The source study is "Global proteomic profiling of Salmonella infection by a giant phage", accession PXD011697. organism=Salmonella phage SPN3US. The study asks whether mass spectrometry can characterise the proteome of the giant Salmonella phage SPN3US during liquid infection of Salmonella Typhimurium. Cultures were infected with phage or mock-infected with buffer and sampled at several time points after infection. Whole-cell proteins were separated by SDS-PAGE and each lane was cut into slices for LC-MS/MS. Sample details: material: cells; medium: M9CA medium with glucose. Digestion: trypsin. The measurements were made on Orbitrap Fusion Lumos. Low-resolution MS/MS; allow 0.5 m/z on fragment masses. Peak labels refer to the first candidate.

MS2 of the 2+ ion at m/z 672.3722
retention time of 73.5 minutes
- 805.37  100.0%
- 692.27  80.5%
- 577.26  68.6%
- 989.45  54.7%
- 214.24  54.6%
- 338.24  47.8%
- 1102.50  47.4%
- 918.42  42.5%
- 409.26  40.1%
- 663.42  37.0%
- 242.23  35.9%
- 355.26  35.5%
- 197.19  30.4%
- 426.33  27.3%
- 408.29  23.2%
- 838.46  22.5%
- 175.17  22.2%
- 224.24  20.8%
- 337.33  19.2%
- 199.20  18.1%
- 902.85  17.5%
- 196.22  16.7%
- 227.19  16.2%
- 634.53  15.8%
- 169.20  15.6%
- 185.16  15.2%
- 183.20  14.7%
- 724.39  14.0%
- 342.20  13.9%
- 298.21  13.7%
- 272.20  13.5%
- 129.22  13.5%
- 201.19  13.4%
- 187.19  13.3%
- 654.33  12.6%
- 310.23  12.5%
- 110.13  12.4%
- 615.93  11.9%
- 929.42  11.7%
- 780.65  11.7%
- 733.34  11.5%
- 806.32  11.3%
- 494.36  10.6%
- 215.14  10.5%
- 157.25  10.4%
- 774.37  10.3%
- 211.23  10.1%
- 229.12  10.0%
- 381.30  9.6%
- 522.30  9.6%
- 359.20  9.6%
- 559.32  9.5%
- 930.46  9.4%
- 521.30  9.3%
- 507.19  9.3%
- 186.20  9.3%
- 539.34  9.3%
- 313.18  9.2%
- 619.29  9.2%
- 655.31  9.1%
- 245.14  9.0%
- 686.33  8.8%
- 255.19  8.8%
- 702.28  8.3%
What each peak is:
- 175.17: y1
- 272.20: y2
- 359.20: y3
- 577.26: y5
- 692.27: y6
- 805.37: y7
- 918.42: y8
- 989.45: y9
- 1102.50: y10
- 242.23: b2
- 355.26: b3
- 426.33: b4
- 539.34: b5
- 342.20: y3-NH3
- 338.24: b3-NH3
- 408.29: b4-H2O
- 409.26: b4-NH3
- 521.30: b5-H2O
- 522.30: b5-NH3
- 214.24: a2
- 663.42: precursor-H2O++
- 806.32: y7 13C
ID: QLLAILN[Deamidated]SMSPR
Certainty: 0.99
Modified residues: deamidation on N7
Error: +1.5 ppm
Share of listed intensity explained: 59%
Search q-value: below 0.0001
From protein: Uncharacterized protein (SPN3US_0022, G5DEB5)
Location: 415-426
Residues whose order the peaks leave open: Q1-L2, S8-M9